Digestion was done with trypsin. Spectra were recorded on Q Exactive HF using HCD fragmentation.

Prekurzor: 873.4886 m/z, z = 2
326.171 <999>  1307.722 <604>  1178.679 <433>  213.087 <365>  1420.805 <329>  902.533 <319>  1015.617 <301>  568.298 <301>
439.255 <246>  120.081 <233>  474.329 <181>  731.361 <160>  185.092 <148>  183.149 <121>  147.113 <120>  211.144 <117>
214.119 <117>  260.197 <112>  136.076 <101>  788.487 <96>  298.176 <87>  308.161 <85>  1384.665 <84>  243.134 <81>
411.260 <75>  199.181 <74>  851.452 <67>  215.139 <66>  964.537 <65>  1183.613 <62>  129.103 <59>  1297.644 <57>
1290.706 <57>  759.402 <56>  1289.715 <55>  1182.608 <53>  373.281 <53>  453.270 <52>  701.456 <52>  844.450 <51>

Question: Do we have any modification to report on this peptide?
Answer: No, there is none to report.

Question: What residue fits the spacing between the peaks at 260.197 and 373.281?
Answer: That is a gap of 113.084, so it matches leucine or isoleucine (L/I) (residue mass 113.084).

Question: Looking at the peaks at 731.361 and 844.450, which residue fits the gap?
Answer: The spacing of 113.089 matches leucine or isoleucine (L/I), whose residue mass is 113.084.

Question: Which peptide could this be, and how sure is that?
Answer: DPIIEYINSNITLLK
Match confidence: almost certain, 99%

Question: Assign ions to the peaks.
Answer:
mz,ion
147.113,y_1
260.197,y_2
373.281,y_3
474.329,y_4
701.456,y_6
788.487,y_7
902.533,y_8
1015.617,y_9
1178.679,y_10
1307.722,y_11
1420.805,y_12
213.087,b_2
326.171,b_3
439.255,b_4
568.298,b_5
731.361,b_6
844.450,b_7
129.103,y_1-18
1289.715,y_11-18
1290.706,y_11-17
308.161,b_3-18
185.092,a_2
298.176,a_3
411.260,a_4
183.149,int(PI-28)
211.144,int(PI)
215.139,int(IT)
243.134,int(IE)
453.270,int(PIIE)
136.076,imm Y

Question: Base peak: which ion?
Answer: m/z 326.171 is labelled b_3, which refers to the first 3 residues (DPI), charge 1+.

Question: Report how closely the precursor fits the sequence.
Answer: From the calculated m/z, 873.4878, an error of +0.9 ppm follows.

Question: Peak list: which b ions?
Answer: b2, b3, b4, b5, b6 and b7.

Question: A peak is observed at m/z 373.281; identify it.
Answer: The m/z 373.281 peak is y_3, meaning the last 3 residues (LLK), charge 1+.